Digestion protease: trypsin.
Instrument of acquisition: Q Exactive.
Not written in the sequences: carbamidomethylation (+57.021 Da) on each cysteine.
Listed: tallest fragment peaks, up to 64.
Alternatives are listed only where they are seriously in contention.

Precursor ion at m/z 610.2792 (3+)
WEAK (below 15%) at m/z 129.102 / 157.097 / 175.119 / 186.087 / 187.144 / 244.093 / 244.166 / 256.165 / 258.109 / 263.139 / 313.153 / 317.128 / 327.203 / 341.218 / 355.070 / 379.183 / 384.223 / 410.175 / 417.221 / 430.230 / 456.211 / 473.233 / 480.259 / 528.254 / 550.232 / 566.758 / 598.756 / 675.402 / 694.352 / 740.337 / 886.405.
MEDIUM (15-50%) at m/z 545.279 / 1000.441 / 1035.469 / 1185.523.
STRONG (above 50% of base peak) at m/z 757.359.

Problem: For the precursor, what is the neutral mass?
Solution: Neutral mass = 3 × (m/z − 1.00728) = 1827.816 Da.

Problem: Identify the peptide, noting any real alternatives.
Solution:
1. [Carbamyl]-LVAGEMGQNEPDQGGQR (probable)

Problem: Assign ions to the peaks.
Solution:
mz,ion
129.102,a1
157.097,b1
175.119,y1
186.087,internal GQ
244.093,internal NE
256.165,b2
258.109,internal AGE
317.128,internal MGQ
327.203,b3
379.183,y7 2+
384.223,b4
417.221,y4
528.254,y5-NH3
545.279,y5
740.337,y7-NH3
757.359,y7
886.405,y8
1000.441,y9
1185.523,y11

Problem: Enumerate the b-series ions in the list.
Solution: b1, b2, b3 and b4.

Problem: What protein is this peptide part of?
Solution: 3-hydroxyacyl-CoA dehydrogenase type-2 (HSD17B10, Q99714), residues 131 to 147.

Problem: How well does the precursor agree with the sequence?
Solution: The m/z calculates to 610.2796, so the error is -0.7 ppm.

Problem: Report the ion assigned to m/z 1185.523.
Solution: The m/z 1185.523 peak is y11, meaning the last 11 residues (GQNEPDQGGQR), charge 1+.